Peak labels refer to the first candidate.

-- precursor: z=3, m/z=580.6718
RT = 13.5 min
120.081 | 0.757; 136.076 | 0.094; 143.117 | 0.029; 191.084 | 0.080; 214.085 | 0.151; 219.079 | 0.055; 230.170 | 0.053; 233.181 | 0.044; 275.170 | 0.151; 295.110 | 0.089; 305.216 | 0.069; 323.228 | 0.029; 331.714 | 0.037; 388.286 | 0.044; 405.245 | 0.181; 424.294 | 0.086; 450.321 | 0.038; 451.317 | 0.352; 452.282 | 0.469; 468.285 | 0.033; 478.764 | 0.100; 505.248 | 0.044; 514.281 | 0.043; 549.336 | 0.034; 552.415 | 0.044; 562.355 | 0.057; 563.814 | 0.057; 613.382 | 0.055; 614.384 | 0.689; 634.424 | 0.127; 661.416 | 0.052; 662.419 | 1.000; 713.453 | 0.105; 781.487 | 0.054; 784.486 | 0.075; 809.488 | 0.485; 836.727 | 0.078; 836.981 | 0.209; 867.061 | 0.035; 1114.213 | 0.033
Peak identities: 451.32: y1 +K(+304.21); 614.38: y2 +Y; 713.45: y3 +V; 784.49: y4 +A; 452.28: b1 +(+304.21)-F; 549.34: b2 +P; 662.42: b3 +L; 809.49: b4 +F; 634.42: a3; 191.08: internal-M(+15.99)A-CO; 219.08: internal-M(+15.99)A; 295.11: internal-FM(+15.99); 505.25: internal-PLFM(+15.99); 120.08: immonium F; 136.08: immonium Y; 305.22: tag ion
What it could be:
#1 (+304.21)-FPLFM(+15.99)AVYK(+304.21) (99%)
Modifications: a TMTpro tag on the N-terminus, oxidation on M5 and a TMTpro tag on K9
Cleavages seen: 8 of 8
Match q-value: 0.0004
Protein: Glycerol-3-phosphate dehydrogenase [NAD(+)], cytoplasmic (GPD1, P21695)
Organism: Homo sapiens
Precursor neutral mass: 1738.994 Da
Residues whose order the peaks leave open: none

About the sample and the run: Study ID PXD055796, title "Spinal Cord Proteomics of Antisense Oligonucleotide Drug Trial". Organism(s): Homo sapiens. The sample: run type: fraction series; material: spinal cord tissue; extract: high-pH reversed-phase peptide fraction; fraction: 58. The digesting enzyme was trypsin. Instrument: Orbitrap Astral (fragmentation by HCD).